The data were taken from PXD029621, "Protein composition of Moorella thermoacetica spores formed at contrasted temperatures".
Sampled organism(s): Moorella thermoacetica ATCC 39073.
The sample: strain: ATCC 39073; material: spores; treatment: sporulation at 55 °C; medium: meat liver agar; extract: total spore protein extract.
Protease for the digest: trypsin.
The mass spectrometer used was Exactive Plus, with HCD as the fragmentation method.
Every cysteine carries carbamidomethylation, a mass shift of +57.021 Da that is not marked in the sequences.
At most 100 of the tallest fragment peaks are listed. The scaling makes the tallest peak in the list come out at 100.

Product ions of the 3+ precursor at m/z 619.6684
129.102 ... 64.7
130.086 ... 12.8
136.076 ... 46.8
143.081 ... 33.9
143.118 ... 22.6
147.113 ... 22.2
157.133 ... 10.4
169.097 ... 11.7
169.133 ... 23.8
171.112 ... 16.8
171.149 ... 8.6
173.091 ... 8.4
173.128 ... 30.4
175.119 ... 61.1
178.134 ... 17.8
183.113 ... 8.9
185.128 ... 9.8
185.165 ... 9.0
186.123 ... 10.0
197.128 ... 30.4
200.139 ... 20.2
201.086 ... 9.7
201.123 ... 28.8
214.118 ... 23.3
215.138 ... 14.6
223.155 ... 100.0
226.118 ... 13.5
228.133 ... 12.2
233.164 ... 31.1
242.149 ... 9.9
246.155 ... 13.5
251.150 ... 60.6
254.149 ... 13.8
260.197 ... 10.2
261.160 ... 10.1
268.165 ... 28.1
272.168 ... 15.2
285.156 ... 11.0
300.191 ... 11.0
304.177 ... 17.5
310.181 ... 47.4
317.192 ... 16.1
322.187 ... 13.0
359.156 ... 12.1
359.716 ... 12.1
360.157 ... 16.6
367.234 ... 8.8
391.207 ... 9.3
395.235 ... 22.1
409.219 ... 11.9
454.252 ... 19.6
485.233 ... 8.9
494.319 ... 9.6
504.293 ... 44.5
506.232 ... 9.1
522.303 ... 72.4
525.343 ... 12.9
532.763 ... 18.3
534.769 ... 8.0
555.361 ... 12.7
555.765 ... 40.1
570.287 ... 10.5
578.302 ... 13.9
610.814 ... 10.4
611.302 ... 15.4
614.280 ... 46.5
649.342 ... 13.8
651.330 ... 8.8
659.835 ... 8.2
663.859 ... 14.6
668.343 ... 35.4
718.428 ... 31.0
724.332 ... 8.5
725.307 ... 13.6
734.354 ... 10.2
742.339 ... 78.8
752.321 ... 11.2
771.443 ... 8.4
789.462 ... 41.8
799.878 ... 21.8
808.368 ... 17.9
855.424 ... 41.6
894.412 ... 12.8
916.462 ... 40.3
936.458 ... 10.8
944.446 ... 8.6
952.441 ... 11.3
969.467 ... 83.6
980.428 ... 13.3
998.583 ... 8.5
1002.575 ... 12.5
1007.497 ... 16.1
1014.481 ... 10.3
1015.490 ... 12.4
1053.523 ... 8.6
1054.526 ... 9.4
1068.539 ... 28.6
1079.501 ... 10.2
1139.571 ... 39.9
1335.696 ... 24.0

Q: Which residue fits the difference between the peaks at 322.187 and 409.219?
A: The gap amounts to 87.032; the matching residue is serine (S) at residue mass 87.032.

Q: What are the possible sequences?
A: HIASLPVAVNIQCHAAR - almost certain

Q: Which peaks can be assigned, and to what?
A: int AA 143.081, int VA-CO 143.118, int IA-CO 157.133, int PV-CO 169.133, int VA 171.112, int SL-CO 173.128, y1+ 175.119, int SL-H2O 183.113, int IA 185.128, int VN-CO 186.123, int PV 197.128, int NI-CO 200.139, int SL 201.123, int VN 214.118, a2+ 223.155, int NI 228.133, int IQ 242.149, y2+ 246.155, b2+ 251.150, int PVA 268.165, int AVN 285.156, b3-H2O+ 304.177, b6++ 310.181, y3+ 317.192, b3+ 322.187, b7++ 359.716, int PVAV 367.234, b4-H2O+ 391.207, b8++ 395.235, b4+ 409.219, y4+ 454.252, y8++ 485.233, b5-H2O+ 504.293, b5+ 522.303, y9++ 534.769, y10++ 570.287, y11-NH3++ 611.302, y5+ 614.280, y12-NH3++ 659.835, y12++ 668.343, b7+ 718.428, y6-NH3+ 725.307, y6+ 742.339, b8-H2O+ 771.443, b8+ 789.462, y7+ 855.424, y8-NH3+ 952.441, y8+ 969.467, b10+ 1002.575, y9+ 1068.539, y10+ 1139.571, y12+ 1335.696

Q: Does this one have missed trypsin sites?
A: Zero.